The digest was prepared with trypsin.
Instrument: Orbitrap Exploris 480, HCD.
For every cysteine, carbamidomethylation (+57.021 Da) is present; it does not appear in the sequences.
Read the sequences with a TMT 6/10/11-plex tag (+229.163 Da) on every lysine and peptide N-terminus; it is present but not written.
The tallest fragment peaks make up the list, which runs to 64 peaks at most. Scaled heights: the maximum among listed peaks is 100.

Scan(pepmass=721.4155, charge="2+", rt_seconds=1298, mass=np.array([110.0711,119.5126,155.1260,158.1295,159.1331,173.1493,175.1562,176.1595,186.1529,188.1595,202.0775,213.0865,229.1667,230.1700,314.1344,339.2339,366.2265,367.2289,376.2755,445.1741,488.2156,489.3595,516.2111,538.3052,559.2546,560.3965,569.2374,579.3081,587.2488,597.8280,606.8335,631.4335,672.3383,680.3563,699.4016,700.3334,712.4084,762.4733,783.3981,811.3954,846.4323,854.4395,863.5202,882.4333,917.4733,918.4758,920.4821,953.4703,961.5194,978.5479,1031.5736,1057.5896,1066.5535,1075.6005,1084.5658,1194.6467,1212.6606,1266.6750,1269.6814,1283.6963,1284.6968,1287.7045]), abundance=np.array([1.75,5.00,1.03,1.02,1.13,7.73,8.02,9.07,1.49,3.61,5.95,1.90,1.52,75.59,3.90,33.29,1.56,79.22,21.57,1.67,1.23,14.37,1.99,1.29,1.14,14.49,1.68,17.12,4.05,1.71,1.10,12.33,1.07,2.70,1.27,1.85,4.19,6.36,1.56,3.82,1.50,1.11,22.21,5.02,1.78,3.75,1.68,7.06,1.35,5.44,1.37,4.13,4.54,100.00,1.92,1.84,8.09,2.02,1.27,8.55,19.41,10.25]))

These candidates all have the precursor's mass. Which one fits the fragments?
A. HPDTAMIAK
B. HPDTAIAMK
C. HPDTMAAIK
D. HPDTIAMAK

C.

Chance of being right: 99%
Ions assigned: 1075.6005: y(8); 367.2289: b(1); 230.1700: cleaved tag; 339.2339: a(1); 863.5202: y(6); 376.2755: y(1); 579.3081: b(3); 560.3965: y(3); 489.3595: y(2); 631.4335: y(4); 953.4703: b(7); 762.4733: y(5); 978.5479: y(7); 882.4333: b(6); 1066.5535: b(8); 712.4084: precursor-18^2+; 1057.5896: y(8)-18; 587.2488: int. PDTMAA; 314.1344: int. PDT; 811.3954: b(5); 680.3563: b(4); 516.2111: int. PDTMA; 213.0865: int. PD; 110.0711: immonium H; 445.1741: int. PDTM; 783.3981: a(5); 961.5194: y(7)-17; 538.3052: y(8)^2+; 854.4395: a(6)